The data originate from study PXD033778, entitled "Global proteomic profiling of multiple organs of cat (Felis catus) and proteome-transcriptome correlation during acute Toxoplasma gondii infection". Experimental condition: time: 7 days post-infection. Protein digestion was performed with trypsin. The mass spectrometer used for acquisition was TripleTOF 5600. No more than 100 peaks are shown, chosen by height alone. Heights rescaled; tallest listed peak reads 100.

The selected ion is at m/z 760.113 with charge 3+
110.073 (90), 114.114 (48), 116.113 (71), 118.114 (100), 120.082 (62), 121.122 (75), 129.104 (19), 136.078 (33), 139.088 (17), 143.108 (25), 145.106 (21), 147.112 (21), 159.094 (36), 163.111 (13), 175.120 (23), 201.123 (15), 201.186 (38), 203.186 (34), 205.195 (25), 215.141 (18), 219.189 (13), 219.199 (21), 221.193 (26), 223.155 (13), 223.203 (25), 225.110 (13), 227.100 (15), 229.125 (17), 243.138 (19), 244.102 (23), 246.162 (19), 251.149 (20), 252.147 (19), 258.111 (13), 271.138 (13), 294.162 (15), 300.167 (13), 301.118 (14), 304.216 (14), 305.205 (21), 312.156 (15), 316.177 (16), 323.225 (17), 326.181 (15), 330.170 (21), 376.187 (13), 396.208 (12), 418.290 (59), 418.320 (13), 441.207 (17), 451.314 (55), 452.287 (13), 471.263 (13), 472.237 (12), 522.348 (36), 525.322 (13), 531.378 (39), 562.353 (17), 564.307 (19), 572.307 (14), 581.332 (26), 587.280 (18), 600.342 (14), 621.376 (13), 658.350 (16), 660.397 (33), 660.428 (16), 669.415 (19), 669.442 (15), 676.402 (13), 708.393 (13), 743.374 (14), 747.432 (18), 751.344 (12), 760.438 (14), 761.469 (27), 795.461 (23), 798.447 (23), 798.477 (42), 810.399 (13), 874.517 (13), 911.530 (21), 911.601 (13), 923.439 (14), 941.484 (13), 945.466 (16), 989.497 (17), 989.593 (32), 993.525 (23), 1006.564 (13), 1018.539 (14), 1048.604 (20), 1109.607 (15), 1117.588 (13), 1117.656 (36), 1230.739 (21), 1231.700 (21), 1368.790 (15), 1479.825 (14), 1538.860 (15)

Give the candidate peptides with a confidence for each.
1. (+304.21)-LLETIDQLHLEFAK(+304.21) (99%)

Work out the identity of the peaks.
| m/z | ion |
|---|---|
| 118.114 | reporter |
| 110.073 | imm. H |
| 121.122 | reporter |
| 116.113 | reporter |
| 418.290 | b1 |
| 451.314 | y1 |
| 114.114 | reporter |
| 798.477 | y4 |
| 531.378 | b2 |
| 522.348 | y2 |
| 1117.656 | b7 |
| 989.593 | b6 |
| 1230.739 | b8 |
| 911.530 | y5 |
| 1048.604 | y6 |
| 669.415 | y3 |
| 660.428 | b3 |

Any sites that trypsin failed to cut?
No missed sites.

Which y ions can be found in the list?
y1, y2, y3, y4, y5 and y6.

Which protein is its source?
Actinin alpha 2 (ACTN2, A0ABI7XGL5), residues 510 to 523.

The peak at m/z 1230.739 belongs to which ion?
The m/z 1230.739 peak is b8, meaning the first 8 residues (LLETIDQL), charge 1+.